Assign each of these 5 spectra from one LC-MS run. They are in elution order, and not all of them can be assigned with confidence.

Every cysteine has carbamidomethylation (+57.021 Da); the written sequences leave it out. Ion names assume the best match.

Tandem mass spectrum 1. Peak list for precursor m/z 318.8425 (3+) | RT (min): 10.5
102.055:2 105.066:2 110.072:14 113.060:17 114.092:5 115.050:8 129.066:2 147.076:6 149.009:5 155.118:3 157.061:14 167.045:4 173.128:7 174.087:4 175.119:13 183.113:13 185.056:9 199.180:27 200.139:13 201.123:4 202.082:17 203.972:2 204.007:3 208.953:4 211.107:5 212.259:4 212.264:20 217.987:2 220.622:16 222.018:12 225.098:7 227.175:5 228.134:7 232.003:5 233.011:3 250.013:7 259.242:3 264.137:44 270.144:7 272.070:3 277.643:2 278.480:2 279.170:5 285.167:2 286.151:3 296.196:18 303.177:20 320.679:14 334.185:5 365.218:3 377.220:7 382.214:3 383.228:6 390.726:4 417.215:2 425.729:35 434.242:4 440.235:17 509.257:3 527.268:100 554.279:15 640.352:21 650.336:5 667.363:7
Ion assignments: y1 +R 175.119 | y2 +Q 303.177 | y3 +H 440.235 | y3++ 220.622 | y4 +S 527.268 | y4++ 264.137 | y5 +L 640.352 | y5++ 320.679 | y6++ +L 377.220 | y7++ +N 434.242 | b2 +SN 202.082 | y2-H2O 285.167 | y2-NH3 286.151 | y4-H2O 509.257 | y7-NH3++ 425.729 | b2-NH3 185.056 | a2 174.087 | int LS-CO 173.128 | int LS-H2O 183.113 | int LL-CO 199.180 | int NL-CO 200.139 | int LS 201.123 | int SH 225.098 | int LL 227.175 | int NL 228.134 | immonium H 110.072
Rank 1: SNLLSHQR (weak); or SNLISHQR (weak)

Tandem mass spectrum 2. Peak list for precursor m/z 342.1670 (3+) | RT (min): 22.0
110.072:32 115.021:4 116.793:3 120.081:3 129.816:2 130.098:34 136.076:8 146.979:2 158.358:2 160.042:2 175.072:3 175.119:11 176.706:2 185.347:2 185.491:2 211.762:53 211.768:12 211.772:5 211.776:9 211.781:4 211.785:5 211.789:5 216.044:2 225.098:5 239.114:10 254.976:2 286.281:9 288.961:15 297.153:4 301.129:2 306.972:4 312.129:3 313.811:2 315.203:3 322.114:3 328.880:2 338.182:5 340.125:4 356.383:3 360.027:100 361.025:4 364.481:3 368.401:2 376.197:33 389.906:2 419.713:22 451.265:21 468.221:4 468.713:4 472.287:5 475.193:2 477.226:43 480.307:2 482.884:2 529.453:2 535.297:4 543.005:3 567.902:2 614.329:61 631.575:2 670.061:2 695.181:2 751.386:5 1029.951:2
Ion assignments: y1 +R 175.119 | y2 +Y 338.182 | y3 +L 451.265 | y4 +Y 614.329 | y5 +H 751.386 | y5++ 376.197 | y6++ +S 419.713 | y7++ +N(deam) 477.226 | y7-H2O++ 468.221 | y7-NH3++ 468.713 | int N(deam)SH-H2O 322.114 | int N(deam)SH 340.125 | immonium H 110.072 | immonium Y 136.076
Rank 1: AN(deam)SHYLYR (very strong)
Precursor error: +1.7 ppm
From protein: Zinc finger protein 644 (ZNF644, Q9H582)
Location: 734-741

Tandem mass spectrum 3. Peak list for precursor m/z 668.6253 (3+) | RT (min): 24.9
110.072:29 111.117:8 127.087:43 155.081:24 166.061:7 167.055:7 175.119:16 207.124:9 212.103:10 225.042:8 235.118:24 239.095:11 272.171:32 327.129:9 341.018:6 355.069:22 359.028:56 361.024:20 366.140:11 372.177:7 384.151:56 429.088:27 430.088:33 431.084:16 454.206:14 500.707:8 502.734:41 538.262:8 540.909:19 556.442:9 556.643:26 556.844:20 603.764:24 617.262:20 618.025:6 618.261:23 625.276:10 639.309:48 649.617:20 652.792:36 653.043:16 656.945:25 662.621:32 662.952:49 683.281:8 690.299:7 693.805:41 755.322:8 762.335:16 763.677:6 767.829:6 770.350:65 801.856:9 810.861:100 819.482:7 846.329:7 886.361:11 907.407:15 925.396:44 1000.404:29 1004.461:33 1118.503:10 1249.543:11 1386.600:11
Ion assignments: y1 +R 175.119 | y4 +FSE 538.262 | y5 +T 639.309 | y6 +M 770.350 | y7 +H 907.407 | y7++ 454.206 | y8 +P 1004.461 | y8++ 502.734 | y9 +N 1118.503 | y10 +M 1249.543 | y10++ 625.276 | y11 +H 1386.600 | y11++ 693.805 | y12++ +H 762.335 | y13++ +P 810.861 | y16++ +GGD 925.396 | y16+++ 617.262 | y17+++ +P 649.617 | b2 +GP 155.081 | b3 +G 212.103 | b5 +GD 384.151 | b7 +PH 618.261 | b8 +H 755.322 | b9 +M 886.361 | b10 +N 1000.404 | b10++ 500.707 | b13++ +PHM 683.281 | y13-H2O++ 801.856 | b5-H2O 366.140 | a2 127.087 | precursor-H2O+++ 662.621 | precursor-NH3+++ 662.952 | int PH-CO 207.124 | int PH 235.118 | int PGGD 327.129 | int PHH 372.177 | immonium H 110.072
Rank 1: GPGGDPHHMNPHMTFSER (very strong)
Precursor error: +0.7 ppm
From protein: Transcription factor 20 (TCF20, Q9UGU0)
Location: 1025-1042

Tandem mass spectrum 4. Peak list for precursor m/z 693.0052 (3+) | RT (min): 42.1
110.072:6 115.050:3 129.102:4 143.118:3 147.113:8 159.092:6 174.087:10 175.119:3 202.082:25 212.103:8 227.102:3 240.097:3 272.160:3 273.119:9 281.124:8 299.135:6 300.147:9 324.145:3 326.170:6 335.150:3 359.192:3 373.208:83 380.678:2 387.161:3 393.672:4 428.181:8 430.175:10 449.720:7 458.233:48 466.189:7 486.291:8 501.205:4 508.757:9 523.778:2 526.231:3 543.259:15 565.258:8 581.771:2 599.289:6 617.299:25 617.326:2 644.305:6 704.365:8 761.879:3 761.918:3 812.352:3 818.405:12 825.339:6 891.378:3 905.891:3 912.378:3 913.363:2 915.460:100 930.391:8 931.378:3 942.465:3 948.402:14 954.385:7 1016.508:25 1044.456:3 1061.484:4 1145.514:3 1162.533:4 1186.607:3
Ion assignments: y1 +K 147.113 | y3 +PE 373.208 | y4 +I 486.291 | y5 +M 617.326 | y6 +S 704.365 | y7 +N 818.405 | y8 +P 915.460 | y8++ 458.233 | y9 +T 1016.508 | y9++ 508.757 | y11 +GL 1186.607 | b2 +NS 202.082 | b3 +A 273.119 | b4 +N 387.161 | b5 +N 501.205 | b9 891.378 | b10 +G 948.402 | b11 +L 1061.484 | b12 +T 1162.533 | y1-H2O 129.102 | y8-NH3++ 449.720 | b10-H2O 930.391 | b10-NH3 931.378 | b11-NH3 1044.456 | b12-NH3 1145.514 | a2 174.087 | int PN 212.103 | int PE 227.102 | int GLT 272.160 | int PNS-H2O 281.124 | int PNS 299.135 | int TSGL 359.192 | int PNSM 430.175 | int PNSMI 543.259
Rank 1: NSANNTTTSGLTPNSMIPEK (strong)
Precursor error: +6.9 ppm
From protein: Zinc finger protein 618 (ZNF618, Q5T7W0)
Location: 445-464

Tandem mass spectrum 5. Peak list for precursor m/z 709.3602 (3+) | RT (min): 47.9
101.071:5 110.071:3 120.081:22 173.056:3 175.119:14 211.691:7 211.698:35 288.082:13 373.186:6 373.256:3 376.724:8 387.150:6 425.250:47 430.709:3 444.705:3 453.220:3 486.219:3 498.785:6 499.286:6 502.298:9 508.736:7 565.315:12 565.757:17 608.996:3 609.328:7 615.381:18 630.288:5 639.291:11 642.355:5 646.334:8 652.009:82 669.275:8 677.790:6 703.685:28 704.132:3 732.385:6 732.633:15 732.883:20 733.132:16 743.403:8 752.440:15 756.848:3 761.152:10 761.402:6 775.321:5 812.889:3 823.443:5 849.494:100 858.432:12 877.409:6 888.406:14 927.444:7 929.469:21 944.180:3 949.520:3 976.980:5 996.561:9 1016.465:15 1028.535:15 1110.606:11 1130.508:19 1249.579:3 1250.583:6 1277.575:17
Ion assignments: y1 +R 175.119 | y3 +VV 373.256 | y4 +E 502.298 | y5 +I 615.381 | y6 +H 752.440 | y6++ 376.724 | y7 +P 849.494 | y7++ 425.250 | y8 +F 996.561 | y8++ 498.785 | y9 +N 1110.606 | y15+++ 608.996 | y16+++ +E 652.009 | b2 +GD 173.056 | b7 775.321 | b8 +L 888.406 | b8++ 444.705 | b9 +Q 1016.465 | b9++ 508.736 | b10 +N 1130.508 | b10++ 565.757 | b11 +F 1277.575 | b11++ 639.291 | b14++ +PHI 812.889 | b15++ +E 877.409 | b11-H2O++ 630.288 | a11 1249.579 | precursor-NH3+++ 703.685 | immonium Q 101.071 | immonium H 110.071 | immonium F 120.081 | y8++ isotope 499.286
Rank 1: GDERETSLQNFPHIEVVR (very strong)
Precursor error: +1.7 ppm
From protein: DNA endonuclease RBBP8 (RBBP8, Q99708)
Location: 783-800

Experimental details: The sample analysed here came from Homo sapiens. The study maps SUMOylation sites across the human proteome with a K0-SUMO enrichment strategy and examines co-modification with phosphorylation. U2OS cells were analysed in four replicates under control conditions and, as indicated by the CI label, after inhibition of cyclin-dependent kinases. Each sample was measured unfractionated and as seven fractions. Conditions of this sample: strain: U2OS; material: cells; extract: SUMO-modified peptides enriched; method: Q Exactive HF, fractionated; fraction: fraction 3. Digestion was done with trypsin. Which fragmentation method? HCD.